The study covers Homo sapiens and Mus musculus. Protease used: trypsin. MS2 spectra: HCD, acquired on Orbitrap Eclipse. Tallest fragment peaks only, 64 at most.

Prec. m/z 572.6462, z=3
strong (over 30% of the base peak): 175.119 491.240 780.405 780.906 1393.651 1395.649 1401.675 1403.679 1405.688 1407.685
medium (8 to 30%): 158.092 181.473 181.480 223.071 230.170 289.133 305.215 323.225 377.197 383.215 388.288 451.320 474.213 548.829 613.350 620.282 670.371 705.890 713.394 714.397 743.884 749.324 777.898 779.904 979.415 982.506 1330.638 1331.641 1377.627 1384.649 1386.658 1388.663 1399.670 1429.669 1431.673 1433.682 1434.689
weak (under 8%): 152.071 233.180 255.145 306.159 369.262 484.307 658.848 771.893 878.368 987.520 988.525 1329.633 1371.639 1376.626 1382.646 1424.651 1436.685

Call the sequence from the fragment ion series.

The precursor has m/z 572.6462 and charge 3+, which gives a neutral mass of 1714.917 Da.

y-ion ladder, read starting at the C-terminus, from H2O plus a proton (19.018):
y1 175.119: +156.101 = R
y2 306.159: +131.040 = M
y3 377.197: +71.038 = A
y4 491.240: +114.043 = N
y5 620.282: +129.042 = E
y6 749.324: +129.042 = E
y7 878.368: +129.044 = E
y8 979.415: +101.047 = T
MH+ minus the last y ion: 736.51 = K(+304.21) with the terminal +304.21

The peptide in the match is (tmtpro)-K(tmtpro)TEEENAMR, at 1714.917 Da by calculation.

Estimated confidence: 99%
Interpreted peaks: y1 (175.119); y4 (491.240); y5 (620.282); b6 2+ (670.371); y6 (749.324); y8 (979.415); tag ion (305.215); b5 2+ (613.350); y1-NH3 (158.092); b4 2+ (548.829); b7 2+ (705.890); y4-NH3 (474.213); y2-NH3 (289.133); y3 (377.197); b3 2+ (484.307); y7 (878.368); y2 (306.159); b1 2+ (369.262)